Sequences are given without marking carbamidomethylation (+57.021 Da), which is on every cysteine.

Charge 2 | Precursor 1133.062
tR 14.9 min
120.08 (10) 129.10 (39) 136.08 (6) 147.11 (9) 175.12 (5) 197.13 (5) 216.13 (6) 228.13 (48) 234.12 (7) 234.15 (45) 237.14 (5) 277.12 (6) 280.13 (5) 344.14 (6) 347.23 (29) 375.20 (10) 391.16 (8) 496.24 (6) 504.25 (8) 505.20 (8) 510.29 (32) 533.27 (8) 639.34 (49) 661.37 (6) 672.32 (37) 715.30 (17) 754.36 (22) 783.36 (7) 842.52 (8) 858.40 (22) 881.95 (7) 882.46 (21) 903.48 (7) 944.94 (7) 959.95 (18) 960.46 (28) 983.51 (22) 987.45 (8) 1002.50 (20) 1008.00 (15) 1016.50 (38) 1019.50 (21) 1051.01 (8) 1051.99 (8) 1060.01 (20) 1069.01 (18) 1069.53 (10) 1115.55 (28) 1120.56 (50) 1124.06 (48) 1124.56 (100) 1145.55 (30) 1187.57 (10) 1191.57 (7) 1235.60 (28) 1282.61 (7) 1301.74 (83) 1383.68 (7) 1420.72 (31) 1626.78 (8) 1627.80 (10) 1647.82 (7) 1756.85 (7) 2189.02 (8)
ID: INFENNLGKDHTKDEYLSK
Estimated confidence: 0.99
Formula: C99H153N27O34; Calculated monoisotopic mass: 2264.1073 Da; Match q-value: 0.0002; Protein match: Osmiophilic body protein G377 (PF3D7_1250100, Q8I4T3); Protein's organism: Plasmodium falciparum; Observed mass: 2264.109 Da
Assigned peaks:
120.08 (10)(F immonium) 129.10 (39)(y_1-H2O) 136.08 (6)(Y immonium) 147.11 (9)(y_1) 175.12 (5)(none) 197.13 (5)(none) 216.13 (6)(y_2-H2O) 228.13 (48)(b_2) 234.12 (7)(none) 234.15 (45)(y_2) 237.14 (5)(none) 277.12 (6)(int. FE) 280.13 (5)(none) 344.14 (6)(none) 347.23 (29)(y_3) 375.20 (10)(b_3) 391.16 (8)(int. NFE) 496.24 (6)(none) 504.25 (8)(b_4) 505.20 (8)(int. NFEN) 510.29 (32)(y_4) 533.27 (8)(none) 639.34 (49)(y_5) 661.37 (6)(none) 672.32 (37)(none) 715.30 (17)(b_6-NH3) 754.36 (22)(y_6) 783.36 (7)(none) 842.52 (8)(none) 858.40 (22)(none) 881.95 (7)(none) 882.46 (21)(y_7) 903.48 (7)(none) 944.94 (7)(none) 959.95 (18)(b_16²⁺) 960.46 (28)(b_16²⁺ 13C) 983.51 (22)(y_8) 987.45 (8)(none) 1002.50 (20)(none) 1008.00 (15)(b_17-NH3²⁺) 1016.50 (38)(b_17²⁺) 1019.50 (21)(y_17²⁺) 1051.01 (8)(b_18-H2O²⁺) 1051.99 (8)(none) 1060.01 (20)(b_18²⁺) 1069.01 (18)(none) 1069.53 (10)(none) 1115.55 (28)(none) 1120.56 (50)(y_9) 1124.06 (48)(prec-H2O²⁺) 1124.56 (100)(prec-NH3²⁺) 1145.55 (30)(b_10) 1187.57 (10)(none) 1191.57 (7)(none) 1235.60 (28)(y_10) 1282.61 (7)(b_11) 1301.74 (83)(none) 1383.68 (7)(b_12) 1420.72 (31)(y_12) 1626.78 (8)(b_14) 1627.80 (10)(none) 1647.82 (7)(y_14) 1756.85 (7)(none) 2189.02 (8)(none)

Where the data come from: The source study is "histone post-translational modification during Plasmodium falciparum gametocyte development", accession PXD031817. The sample is from Plasmodium falciparum 3D7. The study characterizes histone post-translational modifications in Plasmodium falciparum gametocytes across development. Histones were extracted from early (day 4, stage II), middle (day 8, stage III-IV) and late (day 12, stage V) gametocytes and analysed by mass spectrometry. Sample details: strain: 3D7; material: gametocytes; extract: acid-extracted histones, in-gel digest. Digestion: trypsin. Spectra from Q Exactive Plus.